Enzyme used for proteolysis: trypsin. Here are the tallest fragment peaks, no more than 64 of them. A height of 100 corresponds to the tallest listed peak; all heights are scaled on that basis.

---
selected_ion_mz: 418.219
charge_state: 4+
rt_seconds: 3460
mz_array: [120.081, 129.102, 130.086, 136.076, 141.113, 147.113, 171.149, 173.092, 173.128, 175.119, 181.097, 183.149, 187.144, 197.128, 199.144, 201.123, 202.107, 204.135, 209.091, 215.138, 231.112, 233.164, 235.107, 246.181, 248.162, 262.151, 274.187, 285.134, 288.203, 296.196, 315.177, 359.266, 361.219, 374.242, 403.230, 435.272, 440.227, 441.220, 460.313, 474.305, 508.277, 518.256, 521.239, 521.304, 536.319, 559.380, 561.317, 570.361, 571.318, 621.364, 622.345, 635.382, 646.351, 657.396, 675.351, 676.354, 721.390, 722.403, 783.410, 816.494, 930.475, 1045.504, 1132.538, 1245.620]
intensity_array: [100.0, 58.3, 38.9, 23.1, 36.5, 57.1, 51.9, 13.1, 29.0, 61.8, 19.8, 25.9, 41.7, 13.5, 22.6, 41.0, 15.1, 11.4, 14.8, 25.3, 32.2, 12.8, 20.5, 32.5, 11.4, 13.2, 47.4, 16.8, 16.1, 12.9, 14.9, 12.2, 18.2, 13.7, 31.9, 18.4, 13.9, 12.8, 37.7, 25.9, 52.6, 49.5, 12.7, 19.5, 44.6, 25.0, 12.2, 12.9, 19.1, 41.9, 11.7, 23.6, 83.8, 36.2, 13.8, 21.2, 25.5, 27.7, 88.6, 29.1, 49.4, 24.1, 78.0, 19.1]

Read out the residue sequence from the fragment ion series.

With m/z 418.219 and charge 4+, the precursor has a neutral mass of 1668.847 Da.

y series, reading in from the C-terminus, initial value water plus a proton (19.018):
y1 175.119: +156.101 = R
y2 274.187: +99.068 = V
y3 403.230: +129.043 = E
y4 518.256: +115.026 = D
y5 646.351: +128.095 = K
y6 783.410: +137.059 = H
y7 930.475: +147.065 = F
y8 1045.504: +115.029 = D
y9 1132.538: +87.034 = S
y10 1245.620: +113.082 = L/I
MH+ exceeds the last y ion by 424.23, corresponding to a stretch of undetermined residues

Putting the steps together: [gap 424.23]LSDFHKDEVR. This is not a full sequence. L = Leu or Ile.

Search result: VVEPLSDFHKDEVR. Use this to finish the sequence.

VVEP accounts for the 424.23 gap (calc. 424.232).
The peptide's calculated mass is 1668.847 Da.

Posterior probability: 0.99
Fragment ions:
| m/z | ion |
|---|---|
| 120.081 | Imm-F |
| 171.149 | a2 |
| 175.119 | y1 |
| 199.144 | b2 |
| 274.187 | y2 |
| 403.230 | y3 |
| 518.256 | y4 |
| 646.351 | y5 |
| 783.410 | y6 |
| 930.475 | y7 |
| 1045.504 | y8 |
| 1132.538 | y9 |
| 1245.620 | y10 |